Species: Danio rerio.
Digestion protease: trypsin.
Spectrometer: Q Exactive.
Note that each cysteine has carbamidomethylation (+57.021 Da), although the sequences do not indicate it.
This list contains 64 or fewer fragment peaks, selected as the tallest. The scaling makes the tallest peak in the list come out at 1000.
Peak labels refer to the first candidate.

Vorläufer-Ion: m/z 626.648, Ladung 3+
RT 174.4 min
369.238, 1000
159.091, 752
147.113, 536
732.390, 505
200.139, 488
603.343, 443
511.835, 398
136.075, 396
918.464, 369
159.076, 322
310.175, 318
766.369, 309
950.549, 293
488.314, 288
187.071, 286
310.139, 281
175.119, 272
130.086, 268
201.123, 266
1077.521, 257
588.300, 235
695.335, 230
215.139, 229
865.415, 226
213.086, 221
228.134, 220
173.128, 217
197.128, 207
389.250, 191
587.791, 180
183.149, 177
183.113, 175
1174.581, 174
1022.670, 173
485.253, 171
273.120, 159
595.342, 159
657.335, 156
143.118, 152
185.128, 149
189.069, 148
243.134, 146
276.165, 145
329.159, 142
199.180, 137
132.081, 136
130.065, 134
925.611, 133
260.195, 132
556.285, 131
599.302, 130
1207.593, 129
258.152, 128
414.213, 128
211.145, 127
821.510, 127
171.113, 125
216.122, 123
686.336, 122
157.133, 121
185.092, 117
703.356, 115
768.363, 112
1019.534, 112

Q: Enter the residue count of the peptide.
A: Peptide length = 17 residues.

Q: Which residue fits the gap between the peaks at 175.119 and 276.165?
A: The spacing comes out at 101.046. That corresponds to threonine (T), residue mass 101.048.

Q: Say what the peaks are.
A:
159.076 a2
159.091 W immonium
175.119 y1
187.071 b2
258.152 y2-H2O
273.120 internal-SGQ
276.165 y2
389.250 y3
488.314 y4
588.300 y16+++
603.343 y5
732.390 y6
918.464 y7
1207.593 y10

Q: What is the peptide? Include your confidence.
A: {"DASGQLVSTTWEDVLTR": "firm, 99%"}
Another precursor seems to contribute: NLWAAFPPDVAGNVDYK [z=3] - y1 147.113, b2 228.134, y2 310.175, b3 414.213, b4 485.253, b5 556.285, y6 695.335, b6 703.356, y7 766.369, y10 1077.521